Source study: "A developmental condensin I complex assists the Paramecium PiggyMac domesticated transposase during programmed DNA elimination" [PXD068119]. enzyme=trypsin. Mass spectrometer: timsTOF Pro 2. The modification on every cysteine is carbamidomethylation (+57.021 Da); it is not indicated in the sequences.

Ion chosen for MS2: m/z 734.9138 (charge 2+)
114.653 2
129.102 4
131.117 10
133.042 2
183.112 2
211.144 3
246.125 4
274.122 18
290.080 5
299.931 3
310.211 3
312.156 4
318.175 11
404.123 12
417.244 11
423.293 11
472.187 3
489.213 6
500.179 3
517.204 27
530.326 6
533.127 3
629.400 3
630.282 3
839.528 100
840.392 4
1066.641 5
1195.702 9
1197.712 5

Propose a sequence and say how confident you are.
ICENIPIVLVGNK
How sure: 99%

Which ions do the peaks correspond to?
y1-H2O = 129.102, imm(C(cam)) = 133.042, internal IP = 211.144, a2 = 246.125, b2 = 274.122, internal CE = 290.080, internal PIV = 310.211, y3 = 318.175, internal CEN = 404.123, y4 = 417.244, internal IPIV = 423.293, a4 = 489.213, b4-NH3 = 500.179, b4 = 517.204, y5 = 530.326, y6 = 629.400, b5 = 630.282, y8 = 839.528, y10 = 1066.641, y11 = 1195.702

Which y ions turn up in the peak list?
y3, y4, y5, y6, y8, y10 and y11.

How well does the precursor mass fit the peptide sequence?
m/z (calc) = 734.9132; error = +0.8 ppm.